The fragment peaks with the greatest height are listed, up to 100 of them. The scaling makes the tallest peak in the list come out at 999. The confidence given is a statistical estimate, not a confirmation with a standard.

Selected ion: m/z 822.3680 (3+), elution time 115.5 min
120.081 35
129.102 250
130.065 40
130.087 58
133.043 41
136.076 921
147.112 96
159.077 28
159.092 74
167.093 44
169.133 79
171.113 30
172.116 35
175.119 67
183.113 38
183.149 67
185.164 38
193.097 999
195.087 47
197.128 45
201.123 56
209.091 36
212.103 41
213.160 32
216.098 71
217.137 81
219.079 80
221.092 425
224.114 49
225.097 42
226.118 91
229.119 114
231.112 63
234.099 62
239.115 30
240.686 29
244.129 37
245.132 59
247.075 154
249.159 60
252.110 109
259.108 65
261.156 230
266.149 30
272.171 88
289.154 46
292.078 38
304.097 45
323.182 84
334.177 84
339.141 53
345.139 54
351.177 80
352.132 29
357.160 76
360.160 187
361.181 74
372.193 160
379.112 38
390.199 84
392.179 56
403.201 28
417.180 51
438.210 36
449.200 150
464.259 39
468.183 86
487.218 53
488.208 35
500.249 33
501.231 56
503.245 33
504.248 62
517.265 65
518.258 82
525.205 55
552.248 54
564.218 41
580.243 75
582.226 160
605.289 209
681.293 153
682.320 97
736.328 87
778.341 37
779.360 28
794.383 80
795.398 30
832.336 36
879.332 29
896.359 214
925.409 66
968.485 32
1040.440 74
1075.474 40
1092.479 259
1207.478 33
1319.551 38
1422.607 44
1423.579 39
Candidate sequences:
* GYLDMIVGGHSQDPVC[+57.0215]MSQENK, firm
Modifications: carbamidomethylation on C16
Molecular formula: C102H161N29O36S3
Matched intensity: 68%
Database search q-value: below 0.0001
Annotated peaks: y1-H2O 129.102 | y1-NH3 130.087 | immonium C(cam) 133.043 | immonium Y 136.076 | y1 147.112 | internal GH-CO 167.093 | internal PV-CO 169.133 | internal IV-CO 185.164 | a2 193.097 | internal GH 195.087 | internal PV 197.128 | internal LD-CO 201.123 | internal IV 213.160 | internal SQ 216.098 | internal MI-CO 217.137 | internal MS 219.079 | b2 221.092 | internal HS 225.097 | internal LD 229.119 | y2-NH3 244.129 | internal MI 245.132 | internal DM 247.075 | internal GGH 252.110 | y2 261.156 | internal C[+57.0215]M 292.078 | b3 334.177 | internal GGHS 339.141 | internal SQE 345.139 | internal VGGH 351.177 | internal PVC[+57.0215] 357.160 | internal LDM 360.160 | internal C[+57.0215]MS 379.112 | y3 390.199 | internal YLD 392.179 | b4 449.200 | internal HSQD 468.183 | y4-H2O 500.249 | y4-NH3 501.231 | y4 518.258 | a5 552.248 | b5 580.243 | y5 605.289 | y6 736.328 | y7-NH3 879.332 | y7 896.359 | y9 1092.479 | y12 1422.607

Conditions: Species listed for the study: Candida albicans and Proteus mirabilis HI4320. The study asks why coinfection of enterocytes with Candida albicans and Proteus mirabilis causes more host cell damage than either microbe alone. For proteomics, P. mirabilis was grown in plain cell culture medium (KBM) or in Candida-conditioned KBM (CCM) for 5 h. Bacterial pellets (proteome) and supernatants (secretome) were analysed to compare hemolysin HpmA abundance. The proteins were cleaved with trypsin. Recorded on Q Exactive HF.